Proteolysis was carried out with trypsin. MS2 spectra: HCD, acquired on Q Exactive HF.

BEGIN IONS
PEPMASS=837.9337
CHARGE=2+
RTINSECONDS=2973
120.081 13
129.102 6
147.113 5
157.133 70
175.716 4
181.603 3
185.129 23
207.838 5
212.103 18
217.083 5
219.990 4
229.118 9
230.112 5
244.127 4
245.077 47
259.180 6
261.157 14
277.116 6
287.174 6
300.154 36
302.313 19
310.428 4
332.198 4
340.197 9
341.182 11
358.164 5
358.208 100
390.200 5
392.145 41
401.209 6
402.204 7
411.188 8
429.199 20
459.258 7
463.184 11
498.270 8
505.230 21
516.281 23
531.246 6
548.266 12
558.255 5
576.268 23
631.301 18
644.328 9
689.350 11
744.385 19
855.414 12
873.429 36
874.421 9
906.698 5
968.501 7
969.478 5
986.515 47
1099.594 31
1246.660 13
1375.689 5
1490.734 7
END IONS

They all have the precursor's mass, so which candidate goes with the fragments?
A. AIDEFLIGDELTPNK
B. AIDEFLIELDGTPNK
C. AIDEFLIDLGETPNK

B, namely AIDEFLIELDGTPNK.

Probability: 0.99
What each peak is: imm. F 120.081, y1-H2O 129.102, y1 147.113, a2 157.133, b2 185.129, internal-PN 212.103, internal-DE-CO 217.083, internal-ID 229.118, y2-NH3 244.127, internal-DE 245.077, y2 261.157, internal-EF 277.116, b3 300.154, y3-H2O 340.197, y3-NH3 341.182, internal-IDE 358.164, y3 358.208, internal-EFL 390.200, internal-DEF 392.145, b4-H2O 411.188, b4 429.199, y4 459.258, y5-H2O 498.270, internal-IDEF 505.230, y5 516.281, b5-H2O 558.255, b5 576.268, y6 631.301, b6 689.350, y7 744.385, y8-H2O 855.414, y8 873.429, y9-H2O 968.501, y9-NH3 969.478, y9 986.515, y10 1099.594, y11 1246.660, y12 1375.689, y13 1490.734